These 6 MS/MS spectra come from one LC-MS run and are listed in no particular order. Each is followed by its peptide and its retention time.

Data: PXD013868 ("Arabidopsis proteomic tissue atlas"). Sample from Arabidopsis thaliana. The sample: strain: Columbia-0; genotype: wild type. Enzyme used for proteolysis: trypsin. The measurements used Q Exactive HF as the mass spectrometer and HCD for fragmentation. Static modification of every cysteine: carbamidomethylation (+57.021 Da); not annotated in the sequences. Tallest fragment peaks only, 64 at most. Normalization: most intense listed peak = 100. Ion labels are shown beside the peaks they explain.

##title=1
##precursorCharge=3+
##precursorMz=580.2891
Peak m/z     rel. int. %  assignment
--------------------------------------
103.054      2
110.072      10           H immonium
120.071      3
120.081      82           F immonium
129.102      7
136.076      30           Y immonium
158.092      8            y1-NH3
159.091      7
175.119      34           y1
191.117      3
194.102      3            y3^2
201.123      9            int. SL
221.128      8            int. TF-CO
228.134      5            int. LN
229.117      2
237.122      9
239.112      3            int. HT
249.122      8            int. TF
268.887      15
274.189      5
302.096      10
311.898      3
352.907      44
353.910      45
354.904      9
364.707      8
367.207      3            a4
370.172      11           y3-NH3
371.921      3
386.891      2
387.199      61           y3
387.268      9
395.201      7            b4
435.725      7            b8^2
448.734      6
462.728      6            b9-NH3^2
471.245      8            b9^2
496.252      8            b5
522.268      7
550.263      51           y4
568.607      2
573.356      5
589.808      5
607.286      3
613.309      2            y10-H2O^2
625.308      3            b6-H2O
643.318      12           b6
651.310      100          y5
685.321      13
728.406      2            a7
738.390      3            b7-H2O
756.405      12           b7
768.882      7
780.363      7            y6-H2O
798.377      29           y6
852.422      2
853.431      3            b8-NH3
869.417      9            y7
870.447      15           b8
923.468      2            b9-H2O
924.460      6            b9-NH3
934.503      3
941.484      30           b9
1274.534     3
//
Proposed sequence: GSLHTFLNAFTYPDR
Conf.: 99%
tR = 91.8 min

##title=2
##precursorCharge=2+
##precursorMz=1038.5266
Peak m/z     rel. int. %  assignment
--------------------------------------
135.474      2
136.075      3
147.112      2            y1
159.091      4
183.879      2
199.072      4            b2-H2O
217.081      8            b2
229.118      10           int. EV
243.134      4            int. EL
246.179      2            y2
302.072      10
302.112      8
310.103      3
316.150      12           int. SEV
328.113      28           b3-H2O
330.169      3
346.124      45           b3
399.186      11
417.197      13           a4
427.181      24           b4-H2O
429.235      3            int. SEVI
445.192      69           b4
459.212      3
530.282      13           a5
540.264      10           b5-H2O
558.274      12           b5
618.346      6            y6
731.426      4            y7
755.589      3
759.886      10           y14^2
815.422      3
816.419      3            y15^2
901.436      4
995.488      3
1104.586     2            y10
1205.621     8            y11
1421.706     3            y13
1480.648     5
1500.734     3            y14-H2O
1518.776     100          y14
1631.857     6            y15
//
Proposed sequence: ESEVIPSETMELLGSDIVK
Conf.: 99%
tR = 106.0 min

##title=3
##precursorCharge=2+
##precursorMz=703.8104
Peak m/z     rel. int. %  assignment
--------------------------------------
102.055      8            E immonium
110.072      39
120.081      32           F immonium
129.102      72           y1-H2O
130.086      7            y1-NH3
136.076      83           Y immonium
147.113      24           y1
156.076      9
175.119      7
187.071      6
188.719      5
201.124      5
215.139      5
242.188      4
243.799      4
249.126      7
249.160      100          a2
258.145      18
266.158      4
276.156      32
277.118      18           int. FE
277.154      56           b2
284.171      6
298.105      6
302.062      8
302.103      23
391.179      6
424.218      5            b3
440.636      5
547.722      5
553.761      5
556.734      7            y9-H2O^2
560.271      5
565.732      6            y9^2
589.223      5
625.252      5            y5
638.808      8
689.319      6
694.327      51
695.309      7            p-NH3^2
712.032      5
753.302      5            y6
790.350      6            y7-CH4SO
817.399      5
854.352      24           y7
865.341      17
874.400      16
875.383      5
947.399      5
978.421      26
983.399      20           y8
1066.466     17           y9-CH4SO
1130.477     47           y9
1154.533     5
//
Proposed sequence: YLFETQM[Oxidation]DESK
Conf.: 95%
tR = 57.8 min

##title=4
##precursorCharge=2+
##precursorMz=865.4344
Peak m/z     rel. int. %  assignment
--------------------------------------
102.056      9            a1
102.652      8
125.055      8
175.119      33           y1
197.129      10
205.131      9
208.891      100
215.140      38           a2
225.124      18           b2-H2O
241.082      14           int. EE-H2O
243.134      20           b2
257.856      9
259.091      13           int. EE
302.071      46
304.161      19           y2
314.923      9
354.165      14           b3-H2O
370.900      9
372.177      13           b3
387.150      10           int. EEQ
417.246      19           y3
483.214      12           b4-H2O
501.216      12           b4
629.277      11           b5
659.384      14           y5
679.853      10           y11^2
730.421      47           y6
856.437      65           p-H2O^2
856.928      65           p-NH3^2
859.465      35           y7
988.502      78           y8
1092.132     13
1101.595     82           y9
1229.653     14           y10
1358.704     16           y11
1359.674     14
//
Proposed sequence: ELEEQLEEANKLER
Conf.: 99%
tR = 62.7 min

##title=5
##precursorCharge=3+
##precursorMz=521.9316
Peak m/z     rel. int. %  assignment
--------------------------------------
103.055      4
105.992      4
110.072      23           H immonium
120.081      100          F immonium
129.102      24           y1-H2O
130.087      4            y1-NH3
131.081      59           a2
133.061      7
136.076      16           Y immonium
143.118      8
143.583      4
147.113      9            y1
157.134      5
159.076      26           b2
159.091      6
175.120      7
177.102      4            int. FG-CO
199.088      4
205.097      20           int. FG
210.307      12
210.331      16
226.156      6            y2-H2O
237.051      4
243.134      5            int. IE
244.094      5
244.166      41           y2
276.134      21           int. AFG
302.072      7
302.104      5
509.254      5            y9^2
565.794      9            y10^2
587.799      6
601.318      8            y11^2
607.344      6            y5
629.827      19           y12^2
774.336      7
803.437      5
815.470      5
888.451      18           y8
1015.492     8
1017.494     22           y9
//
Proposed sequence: SAFGAIESGHSLYPK
Conf.: 99%
tR = 66.4 min

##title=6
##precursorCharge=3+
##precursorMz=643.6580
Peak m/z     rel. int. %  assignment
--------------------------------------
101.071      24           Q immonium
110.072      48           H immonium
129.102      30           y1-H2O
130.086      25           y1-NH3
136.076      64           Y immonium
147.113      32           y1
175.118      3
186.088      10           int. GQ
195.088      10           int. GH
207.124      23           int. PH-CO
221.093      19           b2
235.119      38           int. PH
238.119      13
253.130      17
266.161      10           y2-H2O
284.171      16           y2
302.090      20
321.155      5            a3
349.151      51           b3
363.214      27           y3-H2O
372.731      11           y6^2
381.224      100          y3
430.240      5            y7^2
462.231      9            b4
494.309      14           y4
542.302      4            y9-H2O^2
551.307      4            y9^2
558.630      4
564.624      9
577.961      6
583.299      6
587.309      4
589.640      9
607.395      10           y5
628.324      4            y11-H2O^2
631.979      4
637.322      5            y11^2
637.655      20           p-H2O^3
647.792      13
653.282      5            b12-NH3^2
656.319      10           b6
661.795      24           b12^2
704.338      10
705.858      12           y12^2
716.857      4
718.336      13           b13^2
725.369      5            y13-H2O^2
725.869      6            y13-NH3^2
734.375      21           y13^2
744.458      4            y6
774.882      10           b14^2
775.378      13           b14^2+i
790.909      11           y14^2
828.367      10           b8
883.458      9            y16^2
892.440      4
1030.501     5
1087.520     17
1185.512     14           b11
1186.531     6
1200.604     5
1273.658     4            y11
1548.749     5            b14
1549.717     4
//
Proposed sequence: YGQLGHGDLEDHLIPHK
Conf.: 99%
tR = 59.5 min